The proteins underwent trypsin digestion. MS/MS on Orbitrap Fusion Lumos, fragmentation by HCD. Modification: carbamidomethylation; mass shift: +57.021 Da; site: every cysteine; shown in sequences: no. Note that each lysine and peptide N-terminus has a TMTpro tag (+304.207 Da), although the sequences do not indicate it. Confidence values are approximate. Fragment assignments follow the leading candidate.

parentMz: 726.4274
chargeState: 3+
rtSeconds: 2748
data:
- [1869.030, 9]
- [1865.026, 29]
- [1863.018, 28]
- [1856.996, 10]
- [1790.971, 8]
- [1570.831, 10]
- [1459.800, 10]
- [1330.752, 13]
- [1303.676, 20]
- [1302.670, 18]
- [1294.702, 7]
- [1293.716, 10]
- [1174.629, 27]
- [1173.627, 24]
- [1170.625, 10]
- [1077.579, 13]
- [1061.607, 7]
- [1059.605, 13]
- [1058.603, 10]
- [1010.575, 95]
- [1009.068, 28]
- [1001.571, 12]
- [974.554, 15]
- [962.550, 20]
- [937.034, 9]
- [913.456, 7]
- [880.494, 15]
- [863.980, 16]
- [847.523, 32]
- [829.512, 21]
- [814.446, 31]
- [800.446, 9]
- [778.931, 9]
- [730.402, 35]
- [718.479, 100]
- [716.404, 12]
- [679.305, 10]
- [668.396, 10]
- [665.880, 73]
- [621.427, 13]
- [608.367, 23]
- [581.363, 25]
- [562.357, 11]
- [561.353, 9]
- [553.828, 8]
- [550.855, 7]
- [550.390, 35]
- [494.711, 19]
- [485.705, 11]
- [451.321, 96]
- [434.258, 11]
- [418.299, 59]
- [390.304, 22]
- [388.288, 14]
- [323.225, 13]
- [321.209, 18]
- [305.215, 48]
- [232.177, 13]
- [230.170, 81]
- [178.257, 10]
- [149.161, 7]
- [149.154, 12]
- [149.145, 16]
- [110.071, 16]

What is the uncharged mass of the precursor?
The m/z less the proton mass (1.00728), all multiplied by 3, is 2176.260 Da.

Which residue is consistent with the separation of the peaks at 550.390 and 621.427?
The gap amounts to 71.037; the matching residue is alanine (A) at residue mass 71.037.

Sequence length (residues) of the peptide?
The peptide is 11 residues long.

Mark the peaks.
451.32 is y1+, 550.39 is y2+, 621.43 is y3+, 718.48 is y4+, 847.52 is y5+, 962.55 is y6+, 1077.58 is y7+, 880.49 is y10++, 418.30 is b1+, 581.36 is b2+, 668.40 is b3+, 550.86 is b4++, 608.37 is b5++, 1330.75 is b6+, 665.88 is b6++, 1459.80 is b7+, 730.40 is b7++, 778.93 is b8++, 814.45 is b9++, 863.98 is b10++, 829.51 is y5-H2O+, 390.30 is a1+, 305.22 is tag ion

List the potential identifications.
LYSKDDEPAVK (very high, 99%)

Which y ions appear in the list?
y1, y2, y3, y4, y5, y6, y7 and y10.